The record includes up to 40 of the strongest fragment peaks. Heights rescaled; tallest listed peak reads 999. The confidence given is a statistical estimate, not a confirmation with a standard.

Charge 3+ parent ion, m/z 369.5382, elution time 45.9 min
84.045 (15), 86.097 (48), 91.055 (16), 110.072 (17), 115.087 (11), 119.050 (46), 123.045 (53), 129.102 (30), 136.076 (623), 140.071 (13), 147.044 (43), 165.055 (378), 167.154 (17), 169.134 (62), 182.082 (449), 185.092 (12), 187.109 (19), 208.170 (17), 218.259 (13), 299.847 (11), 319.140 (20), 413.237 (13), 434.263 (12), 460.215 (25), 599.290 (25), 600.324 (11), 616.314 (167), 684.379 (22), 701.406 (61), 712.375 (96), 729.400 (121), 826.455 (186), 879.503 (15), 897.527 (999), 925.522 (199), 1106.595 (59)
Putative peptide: STRDRIPVY
How sure: 99%
Modifications: none
Calculated mass: 1105.5880 Da
Error: +4.3 ppm
Species: Homo sapiens
Measured neutral mass: 1105.593 Da
Matched peaks: y1 = 182.082; b4 = 460.215; b5 = 616.314; b6 = 729.400; b7 = 826.455; b8 = 925.522; b5-NH3 = 599.290; b6-NH3 = 712.375; a6 = 701.406; a8 = 897.527; precursor = 1106.595; immonium L/I = 86.097; immonium Y = 136.076

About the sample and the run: The biological source of the sample is Homo sapiens. The sample: extract: MHC class I immunoprecipitated peptides. Keep in mind that nobody digested this sample with a protease before measuring it. Data acquired on orbitrap.